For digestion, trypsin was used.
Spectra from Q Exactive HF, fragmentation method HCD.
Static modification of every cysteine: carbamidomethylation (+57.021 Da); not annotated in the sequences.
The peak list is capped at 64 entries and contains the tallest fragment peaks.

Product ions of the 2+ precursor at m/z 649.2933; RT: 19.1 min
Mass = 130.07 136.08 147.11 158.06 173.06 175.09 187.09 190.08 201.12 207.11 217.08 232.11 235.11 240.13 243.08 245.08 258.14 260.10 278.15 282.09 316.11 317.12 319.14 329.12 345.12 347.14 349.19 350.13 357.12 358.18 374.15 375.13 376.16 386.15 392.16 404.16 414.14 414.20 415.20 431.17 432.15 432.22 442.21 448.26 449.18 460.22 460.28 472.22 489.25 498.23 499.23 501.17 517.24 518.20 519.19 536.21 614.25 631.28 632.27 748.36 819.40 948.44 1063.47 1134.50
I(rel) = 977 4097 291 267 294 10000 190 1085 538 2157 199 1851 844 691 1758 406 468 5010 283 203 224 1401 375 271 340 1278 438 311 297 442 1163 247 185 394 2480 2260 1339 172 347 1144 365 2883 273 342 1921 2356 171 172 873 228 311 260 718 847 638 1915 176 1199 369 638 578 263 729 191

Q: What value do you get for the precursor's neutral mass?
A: In daltons, 1296.572, from (m/z − 1.00728) × 2.

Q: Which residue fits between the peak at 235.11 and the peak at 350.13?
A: The match is aspartate (D): gap 115.02, residue mass 115.03.

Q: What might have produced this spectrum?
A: YADEAGNEVAMK
Probability correct: 0.90

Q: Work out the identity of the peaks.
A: 147.11 is y1 | 278.15 is y2 | 349.19 is y3 | 448.26 is y4 | 748.36 is y7 | 819.40 is y8 | 948.44 is y9 | 1063.47 is y10 | 1134.50 is y11 | 235.11 is b2 | 350.13 is b3 | 207.11 is a2 | 136.08 is Y immonium